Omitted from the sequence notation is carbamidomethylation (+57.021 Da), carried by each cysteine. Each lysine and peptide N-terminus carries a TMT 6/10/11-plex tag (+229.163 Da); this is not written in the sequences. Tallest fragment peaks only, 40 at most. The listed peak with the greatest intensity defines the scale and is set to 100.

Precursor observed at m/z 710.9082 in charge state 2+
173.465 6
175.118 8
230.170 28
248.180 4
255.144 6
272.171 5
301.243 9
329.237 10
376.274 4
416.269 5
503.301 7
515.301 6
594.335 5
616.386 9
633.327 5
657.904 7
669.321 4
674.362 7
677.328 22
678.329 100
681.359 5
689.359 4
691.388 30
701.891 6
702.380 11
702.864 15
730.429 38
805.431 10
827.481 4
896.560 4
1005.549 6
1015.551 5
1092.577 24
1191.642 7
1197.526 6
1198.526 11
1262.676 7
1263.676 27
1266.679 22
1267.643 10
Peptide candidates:
* VSSLNPPPQPR, 99%
Formula: C60[13C]4H106N17[15N]O18
Theoretical neutral mass: 1419.8037 Da
Backbone bonds with an ion: 8 of 10
Protein's organism: Chaetomium thermophilum
Neutral mass: 1419.802 Da
Matched peaks: y1 at 175.118, y2 at 272.171, y5 at 594.335, y6 at 691.388, y7 at 805.431, y9 at 1005.549, y10 at 1092.577, b1 at 329.237, b2 at 416.269, b3 at 503.301, b4 at 616.386, b5 at 730.429, b6 at 827.481, y2-NH3 at 255.144, y6-NH3 at 674.362, a1 at 301.243, cleaved tag at 230.170

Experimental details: Biological source: Thermochaetoides thermophila. Sample details: strain: CGMCC 3.17990; material: mycelium; medium: CCM medium; time: 3 days growth; temperature: 30, 50 and 55 °C mixed in one TMT set; fraction: 3. Cleavage enzyme: trypsin. Instrument and fragmentation method: Q Exactive Plus, HCD.